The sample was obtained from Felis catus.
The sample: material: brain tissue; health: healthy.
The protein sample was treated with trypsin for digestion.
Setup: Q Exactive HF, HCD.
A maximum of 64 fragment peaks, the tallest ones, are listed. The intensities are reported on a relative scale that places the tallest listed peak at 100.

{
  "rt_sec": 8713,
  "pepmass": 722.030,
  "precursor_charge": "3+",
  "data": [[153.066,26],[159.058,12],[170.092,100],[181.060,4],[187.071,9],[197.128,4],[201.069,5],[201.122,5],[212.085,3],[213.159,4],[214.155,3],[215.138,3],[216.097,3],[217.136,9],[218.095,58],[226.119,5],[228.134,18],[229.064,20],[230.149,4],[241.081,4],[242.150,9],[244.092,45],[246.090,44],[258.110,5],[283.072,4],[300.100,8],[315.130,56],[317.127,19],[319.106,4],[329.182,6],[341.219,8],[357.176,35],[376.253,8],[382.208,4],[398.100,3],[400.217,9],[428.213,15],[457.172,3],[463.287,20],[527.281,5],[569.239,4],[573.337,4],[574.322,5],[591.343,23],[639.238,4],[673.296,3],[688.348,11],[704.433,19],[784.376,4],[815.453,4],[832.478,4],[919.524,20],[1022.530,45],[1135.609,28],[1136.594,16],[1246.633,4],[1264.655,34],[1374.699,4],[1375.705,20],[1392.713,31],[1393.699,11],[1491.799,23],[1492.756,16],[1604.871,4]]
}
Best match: NMADQIVQEICSQIQSTKK (prob. 99%)
Theoretical neutral mass: 2163.0664 Da | Matched intensity: 72% | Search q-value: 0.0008 | Organism: Felis catus | Order not fixed by the main ion series: N1-M2, D4-Q5, T17-K19
Peaks accounted for: int. AD 187.071; int. IV 213.159; int. QI-CO 214.155; int. SQ 216.097; a(2)+ 218.095; int. VQ 228.134; b(2)-NH3+ 229.064; int. TK 230.149; int. QI 242.150; int. DQ 244.092; b(2)+ 246.090; int. QE 258.110; b(3)-NH3+ 300.100; int. ADQ 315.130; b(3)+ 317.127; int. CSQ 319.106; int. SQI 329.182; int. QIV 341.219; int. DQI 357.176; y(3)+ 376.253; int. ADQI 428.213; y(4)+ 463.287; y(5)-H2O+ 573.337; y(5)-NH3+ 574.322; y(5)+ 591.343; b(6)+ 673.296; y(12)-NH3++ 688.348; y(6)+ 704.433; y(7)-NH3+ 815.453; y(7)+ 832.478; y(8)+ 919.524; y(9)+ 1022.530; y(10)+ 1135.609; y(11)-H2O+ 1246.633; y(11)+ 1264.655; y(12)-H2O+ 1374.699; y(12)-NH3+ 1375.705; y(12)+ 1392.713; y(13)+ 1491.799; y(14)+ 1604.871